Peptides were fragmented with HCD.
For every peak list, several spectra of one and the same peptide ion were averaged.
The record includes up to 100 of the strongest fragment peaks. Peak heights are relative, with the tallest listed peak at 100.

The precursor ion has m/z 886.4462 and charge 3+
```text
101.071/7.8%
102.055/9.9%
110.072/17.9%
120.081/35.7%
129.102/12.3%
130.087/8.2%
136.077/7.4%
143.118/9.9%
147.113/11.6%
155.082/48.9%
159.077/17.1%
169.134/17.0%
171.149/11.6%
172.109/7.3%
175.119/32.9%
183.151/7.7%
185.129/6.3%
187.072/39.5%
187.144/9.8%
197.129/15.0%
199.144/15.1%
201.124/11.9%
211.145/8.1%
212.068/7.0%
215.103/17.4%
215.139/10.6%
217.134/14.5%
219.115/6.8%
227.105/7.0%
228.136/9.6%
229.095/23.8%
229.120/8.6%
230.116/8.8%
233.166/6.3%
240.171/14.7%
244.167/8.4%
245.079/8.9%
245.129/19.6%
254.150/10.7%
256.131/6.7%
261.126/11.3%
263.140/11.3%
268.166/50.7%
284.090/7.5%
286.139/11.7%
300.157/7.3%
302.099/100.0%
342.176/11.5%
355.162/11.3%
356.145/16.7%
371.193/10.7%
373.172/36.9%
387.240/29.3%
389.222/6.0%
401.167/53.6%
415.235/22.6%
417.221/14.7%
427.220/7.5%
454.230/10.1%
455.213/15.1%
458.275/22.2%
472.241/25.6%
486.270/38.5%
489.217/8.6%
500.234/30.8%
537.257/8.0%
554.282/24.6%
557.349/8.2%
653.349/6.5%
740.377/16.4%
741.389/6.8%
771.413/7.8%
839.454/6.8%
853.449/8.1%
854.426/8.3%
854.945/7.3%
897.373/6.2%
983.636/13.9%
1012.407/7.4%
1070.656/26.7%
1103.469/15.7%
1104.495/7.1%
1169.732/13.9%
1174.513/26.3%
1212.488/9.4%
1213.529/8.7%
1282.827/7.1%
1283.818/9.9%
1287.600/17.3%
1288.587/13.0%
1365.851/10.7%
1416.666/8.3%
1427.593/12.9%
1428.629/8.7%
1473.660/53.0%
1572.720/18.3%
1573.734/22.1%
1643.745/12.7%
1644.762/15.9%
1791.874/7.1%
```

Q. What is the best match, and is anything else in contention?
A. GEDVVVPGLFAVGEIAC(hex)VSVHGANR
Confidence in the match: secure

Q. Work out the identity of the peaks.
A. b3 at 302.099, b4 at 401.167, internal PGL at 268.166, b2 at 187.072, internal PGLFA at 486.270, a4 at 373.172, imm. F at 120.081, y1 at 175.119, b5 at 500.234, a5 at 472.241, y5 at 554.282, internal PGLF at 415.235, imm. H at 110.072, a2 at 159.077, y7 at 740.377, y4 at 417.221, internal VGE at 286.139, internal VPG at 254.150, internal GEIA at 371.193, imm. E at 102.055, internal AVG at 228.136, y5-NH3 at 537.257, b3-H2O at 284.090, internal GEI at 300.157, y16 at 1791.874, y9 at 1104.495, y7 M+1 at 741.389, y8 at 839.454, y6 at 653.349, internal GLFA at 389.222

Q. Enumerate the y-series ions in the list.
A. y1, y4, y5, y6, y7, y8, y9 and y16.

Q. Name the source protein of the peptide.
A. Succinate dehydrogenase flavoprotein subunit (sdhA, P0AC41), residues 375 to 399.

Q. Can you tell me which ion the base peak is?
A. At m/z 302.099 the ion is b3, which denotes the first 3 residues (GED), charge 1+.